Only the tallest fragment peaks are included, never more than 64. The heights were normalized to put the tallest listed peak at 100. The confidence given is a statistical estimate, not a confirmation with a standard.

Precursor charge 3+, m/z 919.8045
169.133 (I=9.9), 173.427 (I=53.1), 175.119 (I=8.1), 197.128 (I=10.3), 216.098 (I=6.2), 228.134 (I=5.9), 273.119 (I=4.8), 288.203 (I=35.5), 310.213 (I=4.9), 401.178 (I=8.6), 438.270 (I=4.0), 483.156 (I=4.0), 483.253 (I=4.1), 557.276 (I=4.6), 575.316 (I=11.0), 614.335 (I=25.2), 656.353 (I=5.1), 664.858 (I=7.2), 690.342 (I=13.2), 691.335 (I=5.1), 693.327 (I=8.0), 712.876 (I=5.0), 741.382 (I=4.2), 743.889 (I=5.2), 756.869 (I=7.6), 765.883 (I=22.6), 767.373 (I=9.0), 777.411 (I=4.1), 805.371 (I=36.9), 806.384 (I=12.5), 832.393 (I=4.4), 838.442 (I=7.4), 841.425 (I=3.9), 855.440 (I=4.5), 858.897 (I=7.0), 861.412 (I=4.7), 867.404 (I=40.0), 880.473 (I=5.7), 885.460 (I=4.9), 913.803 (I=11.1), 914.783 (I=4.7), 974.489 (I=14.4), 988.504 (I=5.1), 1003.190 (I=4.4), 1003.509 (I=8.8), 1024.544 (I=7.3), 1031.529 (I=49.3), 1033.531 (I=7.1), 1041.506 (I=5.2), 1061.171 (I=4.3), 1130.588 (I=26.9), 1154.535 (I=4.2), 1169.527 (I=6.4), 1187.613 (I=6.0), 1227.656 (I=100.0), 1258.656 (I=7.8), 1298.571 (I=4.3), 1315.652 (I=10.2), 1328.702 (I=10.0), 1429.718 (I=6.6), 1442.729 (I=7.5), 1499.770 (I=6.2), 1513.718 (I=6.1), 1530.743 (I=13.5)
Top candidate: AAYSS[+27.9949]GKPALGVGAGNTPVIIDDTADIR
Certainty: 35%
Could also be: AAYS[+27.9949]SGKPALGVGAGNTPVIIDDTADIR [35%]; [+27.9949]-AAYSSGKPALGVGAGNTPVIIDDTADIR [10%]
The fragments leave the site open.
Precursor neutral mass: 2756.392 Da
Ion assignments (top candidate):
* 1227.656 = y11
* 1031.529 = b11
* 805.371 = y7
* 288.203 = y2
* 1130.588 = b12
* 614.335 = y11++
* 765.883 = b17++
* 974.489 = b10
* 1530.743 = b17
* 690.342 = y6
* 913.803 = p-H2O+++
* 575.316 = y5
* 197.128 = internal-PV
* 1315.652 = b15
* 1328.702 = y12
* 169.133 = internal-PV-CO
* 175.119 = y1
* 693.327 = b7
* 1258.656 = b14
* 756.869 = b17-H2O++
* 1442.729 = y13
* 1024.544 = y21-NH3++
* 664.858 = y12++
* 1429.718 = b16
* 216.098 = internal-NT
* 1499.770 = y14
* 1513.718 = b17-NH3
* 1187.613 = b13
* 228.134 = internal-VGA
* 656.353 = y12-NH3++
* 712.876 = y13-H2O++
* 310.213 = internal-PVI
* 273.119 = internal-GNT
* 861.412 = b9
* 557.276 = b12-NH3++
* 855.440 = b19-NH3++
* 741.382 = y14-H2O++
* 438.270 = internal-PALGV

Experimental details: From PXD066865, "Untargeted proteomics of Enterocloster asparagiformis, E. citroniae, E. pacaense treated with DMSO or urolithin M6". Proteolysis was carried out with trypsin. The peptides were measured on Orbitrap Fusion.